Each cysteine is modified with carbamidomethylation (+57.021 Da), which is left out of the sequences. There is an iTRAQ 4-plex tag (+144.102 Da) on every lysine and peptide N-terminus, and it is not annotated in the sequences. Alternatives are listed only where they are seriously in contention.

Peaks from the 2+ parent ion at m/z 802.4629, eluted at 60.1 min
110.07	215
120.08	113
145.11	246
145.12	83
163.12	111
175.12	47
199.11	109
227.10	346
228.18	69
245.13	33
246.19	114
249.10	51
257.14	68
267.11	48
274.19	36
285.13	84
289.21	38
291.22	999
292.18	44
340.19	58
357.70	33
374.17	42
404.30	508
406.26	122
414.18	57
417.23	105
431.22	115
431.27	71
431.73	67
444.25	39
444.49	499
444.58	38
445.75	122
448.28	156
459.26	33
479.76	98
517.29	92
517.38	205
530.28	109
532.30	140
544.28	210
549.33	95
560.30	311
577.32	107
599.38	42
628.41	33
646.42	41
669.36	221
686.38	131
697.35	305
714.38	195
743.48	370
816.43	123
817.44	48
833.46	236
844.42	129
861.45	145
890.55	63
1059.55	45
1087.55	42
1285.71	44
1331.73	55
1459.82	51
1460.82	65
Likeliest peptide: FREHFPEILK - confident, 99%
Formula: C71[13C]6H118N18[15N]2O17 | Theoretical neutral mass: 1602.9126 Da | Share of listed intensity explained: 66% | Bonds covered: 9 of 9 | From protein: Melanoma-associated antigen B2 (MAGEB2, O15479) | Species: Homo sapiens | Stretches of unproven order: none
Peak labels:
ion	m/z
y1	291.22
y2	404.30
y3	517.38
y4	646.42
y5	743.48
y6	890.55
b1	292.18
b2	448.28
b3	577.32
b4	714.38
b5	861.45
b6^2	479.76
b7	1087.55
b7^2	544.28
y1-17	274.19
y4-18	628.41
b3-17	560.30
b4-17	697.35
b5-17	844.42
a3	549.33
a4	686.38
a5	833.46
a7	1059.55
internal PE-28	199.11
internal PE	227.10
internal FP	245.13
internal EH-18	249.10
internal HF-28	257.14
internal EH	267.11
internal HF	285.13
internal PEI	340.19
internal FPE	374.17
internal EHF	414.18
H immonium	110.07
F immonium	120.08

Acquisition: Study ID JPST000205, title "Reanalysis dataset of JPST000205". Origin (species): Homo sapiens. Conditions of this sample: strain: HCT116; material: cells; health: colorectal cancer; itraq mix: metastatic clone (116, 117) vs non-metastatic parent clone (114, 115). Digestion enzyme: trypsin. The mass spectrometer was LTQ Orbitrap Velos.